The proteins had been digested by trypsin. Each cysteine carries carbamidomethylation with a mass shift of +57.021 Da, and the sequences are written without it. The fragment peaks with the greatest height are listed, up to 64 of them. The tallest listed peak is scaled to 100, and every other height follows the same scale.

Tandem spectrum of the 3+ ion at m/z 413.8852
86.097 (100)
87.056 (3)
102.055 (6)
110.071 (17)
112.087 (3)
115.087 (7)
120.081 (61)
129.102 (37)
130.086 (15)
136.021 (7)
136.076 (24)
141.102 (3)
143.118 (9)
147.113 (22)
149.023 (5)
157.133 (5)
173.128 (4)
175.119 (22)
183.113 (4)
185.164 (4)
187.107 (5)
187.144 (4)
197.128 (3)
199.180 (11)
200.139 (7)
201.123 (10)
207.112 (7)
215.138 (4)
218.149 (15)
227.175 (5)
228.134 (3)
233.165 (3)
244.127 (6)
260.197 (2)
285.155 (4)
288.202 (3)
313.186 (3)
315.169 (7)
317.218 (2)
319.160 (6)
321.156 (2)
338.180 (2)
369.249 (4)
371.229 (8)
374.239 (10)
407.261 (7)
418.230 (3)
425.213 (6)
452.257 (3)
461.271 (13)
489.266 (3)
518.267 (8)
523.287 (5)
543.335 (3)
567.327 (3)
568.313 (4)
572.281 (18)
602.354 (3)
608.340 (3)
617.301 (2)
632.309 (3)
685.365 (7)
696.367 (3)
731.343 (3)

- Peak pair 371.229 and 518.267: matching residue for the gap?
  Observed difference: 147.038. Matching residue: methionine (M) with oxidation. Residue mass: 147.035.

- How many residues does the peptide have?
  Number of residues: 12.

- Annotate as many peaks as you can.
  y1 +K: 147.113
y2 +A: 218.149
y3 +V: 317.218
y4 +G: 374.239
y5 +S: 461.271
y6 +F: 608.340
b3 +KLE: 371.229
b4 +M[Oxidation]: 518.267
b6 +GG: 632.309
y1-H2O: 129.102
y1-NH3: 130.086
y2-H2O: 200.139
y2-NH3: 201.123
int GVA: 228.134
int SGV: 244.127
int SGVA: 315.169
imm(L/I): 86.097
imm(E): 102.055
imm(F): 120.081

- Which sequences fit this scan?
  1) KLEM[Oxidation]GGFSGVAK (99%)

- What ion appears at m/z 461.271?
  For m/z 461.271, the assignment is y5: the last 5 residues (SGVAK), charge 1+.

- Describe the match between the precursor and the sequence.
  By calculation the m/z is 413.8849, which means an error of +0.7 ppm.

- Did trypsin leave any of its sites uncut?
  The count is 1, after K1.